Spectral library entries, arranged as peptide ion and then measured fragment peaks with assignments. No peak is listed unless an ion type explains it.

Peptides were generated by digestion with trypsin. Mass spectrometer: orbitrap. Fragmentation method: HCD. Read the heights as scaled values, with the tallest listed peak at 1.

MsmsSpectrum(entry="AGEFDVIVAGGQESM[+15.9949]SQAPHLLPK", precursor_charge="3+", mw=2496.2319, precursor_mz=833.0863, mz_array=[1353.657,1224.645,1047.053,990.557,939.988,883.445,824.906,798.402,775.477,732.360,704.453,619.273,601.271,520.208,502.192,470.338,362.173,357.251,328.188,258.110,244.166,226.157,213.161,187.071,185.165,147.113,129.102,129.066,120.081], intensity_array=[0.28,0.27,0.17,0.27,0.30,0.59,0.15,0.35,0.29,0.22,0.67,0.27,0.13,0.19,0.30,0.13,0.16,0.33,0.14,0.47,1.00,0.12,0.23,0.14,0.27,0.28,0.26,0.35,0.20], annotation=["y_12+","y_11+","y_20++","y_9+","y_18++","y_17++","y_16-H2O++","y_15++","y_7+","b_7+","y_6+","b_6+","b_6-H2O+","b_5+","b_5-H2O+","y_4+","internal-FDV","y_3+","internal-DVI","b_3+","y_2+","y_2-H2O+","internal-VI","internal-GE","internal-VI-CO","y_1+","y_1-H2O+","b_2+","Imm-F"])
Match confidence: 0.99

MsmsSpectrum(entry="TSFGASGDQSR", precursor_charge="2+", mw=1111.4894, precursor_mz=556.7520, mz_array=[924.417,777.348,720.329,649.290,562.261,390.214,205.098,189.087,175.120,161.093,120.081], intensity_array=[0.26,1.00,0.26,0.64,0.26,0.13,0.15,0.21,0.10,0.19,0.76], annotation=["y_9+","y_8+","y_7+","y_6+","y_5+","y_3+","internal-FG","b_2+","y_1+","a_2+","Imm-F"])
Match confidence: 0.99

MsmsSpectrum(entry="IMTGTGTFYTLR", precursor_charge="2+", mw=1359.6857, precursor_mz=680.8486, mz_array=[1116.570,1015.528,958.502,857.447,800.431,699.380,552.314,245.132,217.137,175.119,136.076,120.081], intensity_array=[1.00,0.43,0.19,0.44,0.17,0.09,0.21,0.24,0.81,0.12,0.15,0.09], annotation=["y_10+","y_9+","y_8+","y_7+","y_6+","y_5+","y_4+","b_2+","a_2+","y_1+","Imm-Y","Imm-F"])
Match confidence: 0.99

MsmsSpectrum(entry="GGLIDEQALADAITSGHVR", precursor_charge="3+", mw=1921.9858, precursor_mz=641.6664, mz_array=[1210.652,1139.613,1026.534,955.492,848.429,840.475,791.893,784.377,783.393,769.430,669.862,661.353,656.347,605.833,570.306,555.303,513.769,478.248,468.272,444.173,442.230,411.248,373.135,371.191,355.125,341.220,313.225,313.184,300.156,274.189,258.110,245.078,229.117,228.134,217.081,201.124,200.140,200.104,185.130,175.119,157.135], intensity_array=[0.23,0.35,0.83,0.58,0.07,0.32,0.17,0.06,0.06,0.36,0.07,0.07,1.00,0.09,0.08,0.31,0.07,0.06,0.18,0.37,0.09,0.06,0.23,0.12,0.07,0.09,0.16,0.07,0.07,0.07,0.11,0.12,0.09,0.68,0.06,0.21,0.12,0.07,0.13,0.11,0.09], annotation=["y_12+","y_11+","y_10+","y_9+","y_16++","y_8+","y_15++","b_8+","y_15-NH3++","y_7+","y_13++","y_13-NH3++","y_6+","y_12++","y_11++","y_5+","y_10++","y_9++","y_4+","internal-DEQA","internal-EQAL","y_3+","internal-DEQ","internal-ALAD","internal-DEQ-H2O","b_4+","a_4+","internal-QAL","internal-LAD","y_2+","internal-EQ","internal-DE","internal-ID","b_3+","internal-DE-CO","internal-ID-CO","a_3+","internal-QA","internal-AL","y_1+","internal-AL-CO"])
Match confidence: 0.99

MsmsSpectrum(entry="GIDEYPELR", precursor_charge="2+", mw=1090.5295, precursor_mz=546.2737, mz_array=[921.427,806.405,677.356,514.300,288.204,286.141,175.119,171.113,143.118,136.076], intensity_array=[0.65,0.24,0.37,0.59,0.20,0.15,0.65,0.29,1.00,0.21], annotation=["y_7+","y_6+","y_5+","y_4+","y_2+","b_3+","y_1+","b_2+","a_2+","Imm-Y"])
Match confidence: 0.99